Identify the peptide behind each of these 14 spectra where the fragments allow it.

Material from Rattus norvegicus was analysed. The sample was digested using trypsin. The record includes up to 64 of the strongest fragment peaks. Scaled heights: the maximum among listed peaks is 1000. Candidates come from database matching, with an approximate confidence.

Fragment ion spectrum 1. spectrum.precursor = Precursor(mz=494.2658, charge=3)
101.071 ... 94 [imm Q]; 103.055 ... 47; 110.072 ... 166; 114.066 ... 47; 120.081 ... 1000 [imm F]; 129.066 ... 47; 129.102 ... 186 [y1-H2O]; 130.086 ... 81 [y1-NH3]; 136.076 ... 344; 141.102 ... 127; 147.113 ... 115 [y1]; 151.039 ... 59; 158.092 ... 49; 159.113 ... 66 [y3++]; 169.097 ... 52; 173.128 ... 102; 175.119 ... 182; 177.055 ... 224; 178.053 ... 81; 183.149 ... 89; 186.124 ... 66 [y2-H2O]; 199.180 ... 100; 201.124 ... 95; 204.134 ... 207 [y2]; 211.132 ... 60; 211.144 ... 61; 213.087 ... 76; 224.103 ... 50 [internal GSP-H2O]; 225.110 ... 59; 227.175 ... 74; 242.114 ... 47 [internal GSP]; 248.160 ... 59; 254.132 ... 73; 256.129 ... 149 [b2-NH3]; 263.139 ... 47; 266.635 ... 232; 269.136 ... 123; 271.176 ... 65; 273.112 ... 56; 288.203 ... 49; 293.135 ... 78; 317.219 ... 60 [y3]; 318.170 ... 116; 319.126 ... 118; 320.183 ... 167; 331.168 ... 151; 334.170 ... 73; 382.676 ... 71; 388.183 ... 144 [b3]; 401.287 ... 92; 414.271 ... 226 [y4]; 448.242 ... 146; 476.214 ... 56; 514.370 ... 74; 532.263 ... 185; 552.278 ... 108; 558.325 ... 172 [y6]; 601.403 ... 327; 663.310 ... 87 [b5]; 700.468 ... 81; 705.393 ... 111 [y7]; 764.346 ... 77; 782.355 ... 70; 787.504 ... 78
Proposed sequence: (+57.02)-SKDFQLFGSPLGK
Match confidence: favoured
Alternatives: nothing close
Precursor neutral mass: 1479.776 Da

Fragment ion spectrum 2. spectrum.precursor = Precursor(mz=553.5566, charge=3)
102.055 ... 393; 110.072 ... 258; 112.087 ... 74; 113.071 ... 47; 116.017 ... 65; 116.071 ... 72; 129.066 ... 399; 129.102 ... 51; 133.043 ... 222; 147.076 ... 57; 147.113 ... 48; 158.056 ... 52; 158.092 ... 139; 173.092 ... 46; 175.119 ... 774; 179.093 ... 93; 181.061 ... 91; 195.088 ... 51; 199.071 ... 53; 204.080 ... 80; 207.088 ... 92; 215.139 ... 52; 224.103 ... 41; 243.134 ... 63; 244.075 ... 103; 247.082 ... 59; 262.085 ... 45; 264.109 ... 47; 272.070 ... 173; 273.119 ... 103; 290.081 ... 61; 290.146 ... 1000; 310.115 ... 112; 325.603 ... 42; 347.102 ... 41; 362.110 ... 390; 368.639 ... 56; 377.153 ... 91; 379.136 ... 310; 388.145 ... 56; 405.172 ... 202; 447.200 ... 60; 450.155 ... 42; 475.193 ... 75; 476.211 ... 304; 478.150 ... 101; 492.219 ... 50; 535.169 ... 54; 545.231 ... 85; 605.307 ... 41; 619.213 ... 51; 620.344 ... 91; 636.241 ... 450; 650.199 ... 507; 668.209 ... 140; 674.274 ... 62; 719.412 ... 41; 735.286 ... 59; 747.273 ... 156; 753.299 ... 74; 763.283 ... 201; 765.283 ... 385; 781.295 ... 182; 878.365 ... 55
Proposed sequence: no confident match
Precursor neutral mass: 1657.648 Da

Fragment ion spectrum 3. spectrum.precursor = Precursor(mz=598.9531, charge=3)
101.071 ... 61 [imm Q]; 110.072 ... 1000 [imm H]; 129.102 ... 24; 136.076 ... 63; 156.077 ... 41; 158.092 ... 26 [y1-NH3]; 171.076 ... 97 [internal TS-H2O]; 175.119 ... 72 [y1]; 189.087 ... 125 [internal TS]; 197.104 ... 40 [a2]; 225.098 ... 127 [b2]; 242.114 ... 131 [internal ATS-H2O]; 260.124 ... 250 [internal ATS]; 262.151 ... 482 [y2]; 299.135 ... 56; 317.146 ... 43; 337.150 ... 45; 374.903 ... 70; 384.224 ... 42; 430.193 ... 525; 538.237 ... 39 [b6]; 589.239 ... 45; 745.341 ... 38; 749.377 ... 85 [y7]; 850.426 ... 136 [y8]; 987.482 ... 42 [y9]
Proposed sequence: HSGAGQAQAHTATSIDSR
Match confidence: probable
Alternatives: nothing close
Calculated mass: 1793.8405 Da
Bonds covered: 7 of 17
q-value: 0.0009
Precursor neutral mass: 1793.837 Da

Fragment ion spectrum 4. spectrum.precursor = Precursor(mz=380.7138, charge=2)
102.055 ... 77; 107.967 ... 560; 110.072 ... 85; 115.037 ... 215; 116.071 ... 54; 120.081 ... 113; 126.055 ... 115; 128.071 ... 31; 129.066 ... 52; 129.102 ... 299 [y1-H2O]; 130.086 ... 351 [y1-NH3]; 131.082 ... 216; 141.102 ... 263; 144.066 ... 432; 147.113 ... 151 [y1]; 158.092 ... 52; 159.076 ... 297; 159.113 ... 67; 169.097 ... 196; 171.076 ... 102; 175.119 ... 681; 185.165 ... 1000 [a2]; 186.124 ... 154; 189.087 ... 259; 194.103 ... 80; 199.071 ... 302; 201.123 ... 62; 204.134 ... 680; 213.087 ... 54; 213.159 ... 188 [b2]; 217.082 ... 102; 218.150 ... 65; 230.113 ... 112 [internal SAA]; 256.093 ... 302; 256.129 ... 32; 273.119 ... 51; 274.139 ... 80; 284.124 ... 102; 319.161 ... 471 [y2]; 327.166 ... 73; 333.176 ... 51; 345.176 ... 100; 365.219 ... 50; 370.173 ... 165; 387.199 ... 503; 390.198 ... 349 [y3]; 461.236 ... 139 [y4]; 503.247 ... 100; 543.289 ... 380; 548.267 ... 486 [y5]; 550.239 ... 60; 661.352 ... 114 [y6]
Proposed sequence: VLSAAD(+57.02)K
Match confidence: favoured
Alternatives: nothing close
Precursor neutral mass: 759.413 Da

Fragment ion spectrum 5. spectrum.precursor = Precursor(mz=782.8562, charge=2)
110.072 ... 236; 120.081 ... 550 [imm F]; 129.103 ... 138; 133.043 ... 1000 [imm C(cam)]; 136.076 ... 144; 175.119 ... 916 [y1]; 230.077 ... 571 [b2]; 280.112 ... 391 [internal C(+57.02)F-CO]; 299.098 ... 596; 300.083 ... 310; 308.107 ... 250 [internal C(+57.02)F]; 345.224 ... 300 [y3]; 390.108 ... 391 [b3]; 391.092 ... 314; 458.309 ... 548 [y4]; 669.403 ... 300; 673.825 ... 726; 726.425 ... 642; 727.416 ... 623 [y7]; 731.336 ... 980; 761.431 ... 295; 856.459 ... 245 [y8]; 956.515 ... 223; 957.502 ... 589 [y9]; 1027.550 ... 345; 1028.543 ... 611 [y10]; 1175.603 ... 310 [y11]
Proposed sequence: DNC(+57.02)FATEGPN(+0.98)LVAR
Match confidence: favoured
Alternatives: nothing close
Precursor neutral mass: 1563.698 Da

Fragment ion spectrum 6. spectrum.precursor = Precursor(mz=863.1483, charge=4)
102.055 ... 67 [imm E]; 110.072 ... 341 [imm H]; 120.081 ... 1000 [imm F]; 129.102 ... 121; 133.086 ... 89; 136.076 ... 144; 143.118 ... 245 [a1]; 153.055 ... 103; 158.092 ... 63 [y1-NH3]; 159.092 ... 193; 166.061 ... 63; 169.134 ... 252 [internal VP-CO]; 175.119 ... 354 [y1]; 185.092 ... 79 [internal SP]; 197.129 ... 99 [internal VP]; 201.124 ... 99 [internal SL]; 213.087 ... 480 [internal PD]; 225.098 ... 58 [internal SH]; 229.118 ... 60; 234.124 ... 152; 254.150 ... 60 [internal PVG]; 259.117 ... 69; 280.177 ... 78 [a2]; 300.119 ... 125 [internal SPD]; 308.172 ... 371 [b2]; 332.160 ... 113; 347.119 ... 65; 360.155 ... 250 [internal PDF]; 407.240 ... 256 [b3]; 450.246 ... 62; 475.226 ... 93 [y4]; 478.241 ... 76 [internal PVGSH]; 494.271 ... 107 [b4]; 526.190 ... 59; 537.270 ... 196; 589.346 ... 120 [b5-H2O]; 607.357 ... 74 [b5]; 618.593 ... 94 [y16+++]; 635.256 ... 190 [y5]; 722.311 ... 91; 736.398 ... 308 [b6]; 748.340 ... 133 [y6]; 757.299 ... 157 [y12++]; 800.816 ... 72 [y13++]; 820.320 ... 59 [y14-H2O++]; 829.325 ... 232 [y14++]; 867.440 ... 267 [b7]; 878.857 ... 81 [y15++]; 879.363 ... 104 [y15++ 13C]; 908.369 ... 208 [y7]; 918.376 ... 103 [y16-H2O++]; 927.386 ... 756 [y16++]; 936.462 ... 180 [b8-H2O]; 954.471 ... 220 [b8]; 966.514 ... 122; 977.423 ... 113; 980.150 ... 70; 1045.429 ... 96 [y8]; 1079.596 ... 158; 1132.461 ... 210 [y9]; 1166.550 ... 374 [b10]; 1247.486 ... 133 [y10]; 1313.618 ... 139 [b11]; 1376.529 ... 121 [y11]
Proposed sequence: (+57.02)-IHVSLEMSPDFLAVPVGSHEDSHC(+57.02)IC(+57.02)GNER
Match confidence: uncertain
Alternatives: IH(+57.02)VSLEMSPDFLAVPVGSHEDSHC(+57.02)IC(+57.02)GNER (outside chance)
The doubt is over which residue is modified.
Precursor neutral mass: 3448.564 Da

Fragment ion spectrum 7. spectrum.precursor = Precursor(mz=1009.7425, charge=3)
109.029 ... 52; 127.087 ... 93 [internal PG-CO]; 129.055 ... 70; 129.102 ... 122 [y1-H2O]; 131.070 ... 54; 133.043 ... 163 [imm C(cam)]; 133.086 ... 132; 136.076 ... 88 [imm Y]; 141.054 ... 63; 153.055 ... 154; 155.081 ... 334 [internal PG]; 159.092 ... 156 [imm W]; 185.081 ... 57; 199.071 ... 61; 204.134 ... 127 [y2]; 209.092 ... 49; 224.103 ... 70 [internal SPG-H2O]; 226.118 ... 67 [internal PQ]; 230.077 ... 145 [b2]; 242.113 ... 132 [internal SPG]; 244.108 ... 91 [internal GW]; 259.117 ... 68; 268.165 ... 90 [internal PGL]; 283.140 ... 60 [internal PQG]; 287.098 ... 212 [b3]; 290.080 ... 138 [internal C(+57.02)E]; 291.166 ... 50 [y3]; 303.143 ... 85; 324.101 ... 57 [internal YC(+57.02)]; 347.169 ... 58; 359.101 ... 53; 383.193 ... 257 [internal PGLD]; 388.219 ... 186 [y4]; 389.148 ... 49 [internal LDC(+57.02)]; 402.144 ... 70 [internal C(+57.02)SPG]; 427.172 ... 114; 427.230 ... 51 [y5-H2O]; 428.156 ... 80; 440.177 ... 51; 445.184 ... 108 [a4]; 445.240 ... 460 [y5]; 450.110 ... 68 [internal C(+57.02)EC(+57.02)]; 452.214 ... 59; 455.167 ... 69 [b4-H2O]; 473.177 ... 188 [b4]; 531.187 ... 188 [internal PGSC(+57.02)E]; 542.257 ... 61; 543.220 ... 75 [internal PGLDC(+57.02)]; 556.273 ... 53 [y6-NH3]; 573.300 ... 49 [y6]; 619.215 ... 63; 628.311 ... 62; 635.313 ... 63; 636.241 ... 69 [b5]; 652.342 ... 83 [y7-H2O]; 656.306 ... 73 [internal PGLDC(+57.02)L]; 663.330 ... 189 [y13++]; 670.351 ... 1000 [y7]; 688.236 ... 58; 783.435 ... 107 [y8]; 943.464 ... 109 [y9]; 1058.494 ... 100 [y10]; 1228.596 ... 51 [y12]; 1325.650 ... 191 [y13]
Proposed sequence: (+57.02)-GDGWYC(+57.02)EC(+57.02)SPGSC(+57.02)EPGLDC(+57.02)LPQGPSGK
Match confidence: favoured
Alternatives: nothing close
Precursor neutral mass: 3026.206 Da

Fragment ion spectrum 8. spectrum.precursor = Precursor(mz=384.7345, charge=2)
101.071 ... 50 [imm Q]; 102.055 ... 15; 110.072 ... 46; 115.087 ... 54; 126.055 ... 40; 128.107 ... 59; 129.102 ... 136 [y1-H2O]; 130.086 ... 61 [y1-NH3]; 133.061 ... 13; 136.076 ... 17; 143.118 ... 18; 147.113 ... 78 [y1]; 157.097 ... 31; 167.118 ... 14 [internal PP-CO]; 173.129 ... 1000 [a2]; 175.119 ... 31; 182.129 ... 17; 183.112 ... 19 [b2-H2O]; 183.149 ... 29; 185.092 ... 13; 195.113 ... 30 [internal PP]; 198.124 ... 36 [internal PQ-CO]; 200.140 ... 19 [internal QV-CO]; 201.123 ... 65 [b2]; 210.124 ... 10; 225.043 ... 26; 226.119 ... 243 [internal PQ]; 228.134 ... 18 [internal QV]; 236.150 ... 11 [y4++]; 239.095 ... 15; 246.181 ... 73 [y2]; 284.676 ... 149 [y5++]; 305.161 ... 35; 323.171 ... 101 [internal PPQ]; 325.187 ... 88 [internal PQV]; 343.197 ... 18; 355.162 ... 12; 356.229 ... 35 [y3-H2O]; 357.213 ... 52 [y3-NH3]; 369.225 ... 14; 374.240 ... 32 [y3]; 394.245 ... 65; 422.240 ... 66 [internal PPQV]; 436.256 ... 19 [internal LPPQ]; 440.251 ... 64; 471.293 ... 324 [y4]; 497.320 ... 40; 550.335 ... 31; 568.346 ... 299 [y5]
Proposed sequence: SLPPQVK
Match confidence: secure
Alternatives: nothing close
Calculated mass: 767.4541 Da
Bonds covered: 5 of 6
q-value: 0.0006
Precursor neutral mass: 767.454 Da

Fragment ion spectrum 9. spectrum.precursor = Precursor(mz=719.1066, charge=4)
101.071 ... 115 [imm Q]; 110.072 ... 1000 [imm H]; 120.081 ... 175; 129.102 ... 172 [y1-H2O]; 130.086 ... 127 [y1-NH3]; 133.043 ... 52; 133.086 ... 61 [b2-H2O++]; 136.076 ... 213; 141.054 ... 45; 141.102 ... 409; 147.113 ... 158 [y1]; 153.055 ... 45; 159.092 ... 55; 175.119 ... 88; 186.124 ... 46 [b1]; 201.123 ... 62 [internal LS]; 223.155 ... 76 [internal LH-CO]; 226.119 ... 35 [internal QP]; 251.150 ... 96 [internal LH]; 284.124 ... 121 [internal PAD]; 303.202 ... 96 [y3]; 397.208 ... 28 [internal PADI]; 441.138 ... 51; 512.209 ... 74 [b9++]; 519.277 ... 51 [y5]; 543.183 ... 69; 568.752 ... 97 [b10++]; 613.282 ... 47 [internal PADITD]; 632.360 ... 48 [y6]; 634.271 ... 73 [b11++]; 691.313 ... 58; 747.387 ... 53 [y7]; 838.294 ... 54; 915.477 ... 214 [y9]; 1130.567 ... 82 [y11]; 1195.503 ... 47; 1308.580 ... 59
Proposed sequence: (+57.02)-KPGDDHSNDLMLLHLSQPADITDGVK
Match confidence: outside chance
Alternatives: nothing close
Precursor neutral mass: 2872.397 Da

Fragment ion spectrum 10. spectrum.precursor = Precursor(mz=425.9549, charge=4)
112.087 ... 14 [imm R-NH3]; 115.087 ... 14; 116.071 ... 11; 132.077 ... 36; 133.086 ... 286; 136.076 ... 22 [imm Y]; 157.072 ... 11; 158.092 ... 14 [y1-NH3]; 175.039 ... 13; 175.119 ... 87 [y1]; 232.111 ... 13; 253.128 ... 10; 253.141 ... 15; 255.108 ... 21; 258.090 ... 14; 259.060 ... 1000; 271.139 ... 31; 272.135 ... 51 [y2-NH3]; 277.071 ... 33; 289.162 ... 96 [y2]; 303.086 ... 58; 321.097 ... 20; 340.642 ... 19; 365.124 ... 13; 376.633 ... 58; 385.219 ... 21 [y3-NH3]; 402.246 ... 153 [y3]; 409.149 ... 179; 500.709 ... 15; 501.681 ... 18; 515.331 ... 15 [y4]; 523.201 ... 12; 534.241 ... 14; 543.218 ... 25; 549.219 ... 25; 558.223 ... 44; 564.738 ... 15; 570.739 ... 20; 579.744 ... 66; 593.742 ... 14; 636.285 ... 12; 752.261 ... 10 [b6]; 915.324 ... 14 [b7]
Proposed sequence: LPC(+57.02)VEDYLSAILNR + a calcium ion in place of two protons (+37.947 Da) (site open)
Match confidence: uncertain
Alternatives: nothing close
Precursor neutral mass: 1699.790 Da

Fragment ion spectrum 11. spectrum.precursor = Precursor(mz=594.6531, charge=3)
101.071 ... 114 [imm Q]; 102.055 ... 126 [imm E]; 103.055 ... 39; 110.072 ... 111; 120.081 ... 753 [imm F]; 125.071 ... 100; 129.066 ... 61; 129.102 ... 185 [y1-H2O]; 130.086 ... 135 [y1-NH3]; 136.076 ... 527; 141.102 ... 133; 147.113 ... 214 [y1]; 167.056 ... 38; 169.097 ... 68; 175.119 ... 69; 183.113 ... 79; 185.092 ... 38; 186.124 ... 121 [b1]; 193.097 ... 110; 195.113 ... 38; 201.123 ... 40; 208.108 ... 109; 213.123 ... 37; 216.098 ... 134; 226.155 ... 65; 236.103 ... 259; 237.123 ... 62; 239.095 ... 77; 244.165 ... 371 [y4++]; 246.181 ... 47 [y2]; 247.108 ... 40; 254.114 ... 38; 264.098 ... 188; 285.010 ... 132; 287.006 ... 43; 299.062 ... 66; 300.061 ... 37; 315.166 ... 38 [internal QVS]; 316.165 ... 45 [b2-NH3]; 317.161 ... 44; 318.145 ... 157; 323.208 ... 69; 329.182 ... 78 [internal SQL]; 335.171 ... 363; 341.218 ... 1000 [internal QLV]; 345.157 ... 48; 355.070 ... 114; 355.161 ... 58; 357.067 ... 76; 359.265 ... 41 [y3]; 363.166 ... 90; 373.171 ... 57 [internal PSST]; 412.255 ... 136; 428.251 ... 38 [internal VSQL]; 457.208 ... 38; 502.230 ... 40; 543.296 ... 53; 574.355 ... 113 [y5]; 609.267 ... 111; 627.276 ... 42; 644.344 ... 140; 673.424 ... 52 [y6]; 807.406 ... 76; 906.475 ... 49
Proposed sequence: (+57.02)-KFPSSTFEQVSQLVK
Match confidence: probable
Alternatives: K(+57.02)FPSSTFEQVSQLVK (outside chance)
The doubt is over which residue is modified.
Calculated mass: 1780.9359 Da
Bonds covered: 7 of 14
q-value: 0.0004
Precursor neutral mass: 1780.937 Da

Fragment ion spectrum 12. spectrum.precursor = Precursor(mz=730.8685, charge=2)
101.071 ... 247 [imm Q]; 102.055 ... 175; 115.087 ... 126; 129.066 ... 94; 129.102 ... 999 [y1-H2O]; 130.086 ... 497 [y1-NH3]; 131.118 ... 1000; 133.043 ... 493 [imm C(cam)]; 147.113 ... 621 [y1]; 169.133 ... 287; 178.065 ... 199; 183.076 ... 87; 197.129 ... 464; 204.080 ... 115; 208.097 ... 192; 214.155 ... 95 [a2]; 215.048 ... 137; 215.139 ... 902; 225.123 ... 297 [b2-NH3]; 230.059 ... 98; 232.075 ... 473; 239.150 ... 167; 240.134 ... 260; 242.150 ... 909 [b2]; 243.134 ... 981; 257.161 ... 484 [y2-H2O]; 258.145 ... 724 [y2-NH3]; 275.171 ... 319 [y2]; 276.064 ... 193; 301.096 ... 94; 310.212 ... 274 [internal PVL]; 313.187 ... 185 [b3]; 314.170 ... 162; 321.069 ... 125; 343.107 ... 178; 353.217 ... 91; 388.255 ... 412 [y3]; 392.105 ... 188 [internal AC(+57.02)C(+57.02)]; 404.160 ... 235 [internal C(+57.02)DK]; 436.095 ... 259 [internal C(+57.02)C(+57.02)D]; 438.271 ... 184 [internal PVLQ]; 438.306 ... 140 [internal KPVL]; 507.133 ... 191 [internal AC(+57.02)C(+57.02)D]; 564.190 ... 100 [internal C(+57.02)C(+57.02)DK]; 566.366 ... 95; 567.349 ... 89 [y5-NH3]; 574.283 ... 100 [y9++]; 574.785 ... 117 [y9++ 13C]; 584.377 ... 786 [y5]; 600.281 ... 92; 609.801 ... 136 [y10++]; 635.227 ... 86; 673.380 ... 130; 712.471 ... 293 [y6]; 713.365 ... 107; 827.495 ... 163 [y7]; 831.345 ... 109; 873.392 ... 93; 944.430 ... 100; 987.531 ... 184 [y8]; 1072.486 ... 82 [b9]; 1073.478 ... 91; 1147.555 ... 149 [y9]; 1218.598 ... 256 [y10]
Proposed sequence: LQAC(+57.02)C(+57.02)DKPVLQK with an M+1 precursor
Match confidence: uncertain
Alternatives: LQ(+0.98)AC(+57.02)C(+57.02)DKPVLQK (outside chance)
Either deamidation, or the instrument picked a heavier isotope.
Precursor neutral mass: 1459.722 Da (M+1 peak)

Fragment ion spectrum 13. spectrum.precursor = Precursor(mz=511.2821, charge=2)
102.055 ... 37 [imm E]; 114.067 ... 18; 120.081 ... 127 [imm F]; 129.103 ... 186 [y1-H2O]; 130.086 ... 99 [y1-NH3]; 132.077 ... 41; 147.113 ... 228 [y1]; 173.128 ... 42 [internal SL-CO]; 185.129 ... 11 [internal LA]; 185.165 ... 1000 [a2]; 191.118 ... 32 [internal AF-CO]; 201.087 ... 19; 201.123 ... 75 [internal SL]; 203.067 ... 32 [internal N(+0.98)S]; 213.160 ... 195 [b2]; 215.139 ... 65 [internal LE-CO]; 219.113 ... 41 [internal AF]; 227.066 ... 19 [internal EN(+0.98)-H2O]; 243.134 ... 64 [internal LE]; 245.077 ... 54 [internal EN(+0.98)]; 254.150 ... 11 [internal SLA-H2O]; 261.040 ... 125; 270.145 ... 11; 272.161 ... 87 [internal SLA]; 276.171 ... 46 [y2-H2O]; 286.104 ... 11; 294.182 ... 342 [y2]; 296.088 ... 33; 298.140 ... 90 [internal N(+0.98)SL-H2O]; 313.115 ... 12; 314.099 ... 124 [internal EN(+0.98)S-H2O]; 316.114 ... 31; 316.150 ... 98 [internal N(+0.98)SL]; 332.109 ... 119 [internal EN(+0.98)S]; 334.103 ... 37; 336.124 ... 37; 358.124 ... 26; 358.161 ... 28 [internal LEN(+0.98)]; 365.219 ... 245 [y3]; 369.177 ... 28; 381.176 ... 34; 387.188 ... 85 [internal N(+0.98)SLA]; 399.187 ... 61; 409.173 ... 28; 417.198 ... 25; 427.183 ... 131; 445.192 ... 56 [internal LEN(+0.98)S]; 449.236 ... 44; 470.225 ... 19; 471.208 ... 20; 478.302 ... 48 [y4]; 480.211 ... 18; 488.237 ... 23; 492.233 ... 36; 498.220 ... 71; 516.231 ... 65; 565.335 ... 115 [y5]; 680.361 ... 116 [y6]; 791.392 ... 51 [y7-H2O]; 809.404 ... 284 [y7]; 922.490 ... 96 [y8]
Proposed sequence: VLEN(+0.98)SLAFK
Match confidence: secure
Alternatives: nothing close
Calculated mass: 1020.5492 Da
Bonds covered: 8 of 8
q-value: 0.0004
Precursor neutral mass: 1020.550 Da

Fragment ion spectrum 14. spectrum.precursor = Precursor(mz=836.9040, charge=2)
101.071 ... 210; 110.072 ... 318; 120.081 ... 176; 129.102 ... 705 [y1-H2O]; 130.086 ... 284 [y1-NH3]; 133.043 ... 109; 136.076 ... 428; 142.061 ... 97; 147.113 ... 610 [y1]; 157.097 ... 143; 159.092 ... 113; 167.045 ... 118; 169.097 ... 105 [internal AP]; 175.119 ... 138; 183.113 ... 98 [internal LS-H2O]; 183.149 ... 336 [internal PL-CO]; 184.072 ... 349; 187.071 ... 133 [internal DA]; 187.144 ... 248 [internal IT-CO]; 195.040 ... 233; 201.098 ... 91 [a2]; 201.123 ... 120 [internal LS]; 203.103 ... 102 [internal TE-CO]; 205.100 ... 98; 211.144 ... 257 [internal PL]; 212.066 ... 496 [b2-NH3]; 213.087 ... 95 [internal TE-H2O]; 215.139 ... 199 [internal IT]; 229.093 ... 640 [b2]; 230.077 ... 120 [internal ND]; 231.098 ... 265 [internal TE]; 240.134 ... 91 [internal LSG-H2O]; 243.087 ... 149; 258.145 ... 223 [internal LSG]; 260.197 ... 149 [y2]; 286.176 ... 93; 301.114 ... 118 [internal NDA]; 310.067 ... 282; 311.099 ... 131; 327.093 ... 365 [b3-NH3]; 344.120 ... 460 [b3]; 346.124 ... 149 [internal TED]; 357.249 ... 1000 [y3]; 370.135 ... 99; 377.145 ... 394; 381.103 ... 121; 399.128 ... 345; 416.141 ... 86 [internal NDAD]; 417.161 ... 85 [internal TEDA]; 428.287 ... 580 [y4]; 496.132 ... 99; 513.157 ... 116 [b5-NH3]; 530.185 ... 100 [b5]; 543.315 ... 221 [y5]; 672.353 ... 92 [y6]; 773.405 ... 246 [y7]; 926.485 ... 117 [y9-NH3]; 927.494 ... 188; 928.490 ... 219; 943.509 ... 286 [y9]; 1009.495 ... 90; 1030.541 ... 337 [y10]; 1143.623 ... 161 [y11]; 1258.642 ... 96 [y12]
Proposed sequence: NNDADLSGITEDAPLK
Match confidence: secure
Alternatives: nothing close
Calculated mass: 1671.7952 Da
Bonds covered: 13 of 15
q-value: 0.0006
Precursor neutral mass: 1671.793 Da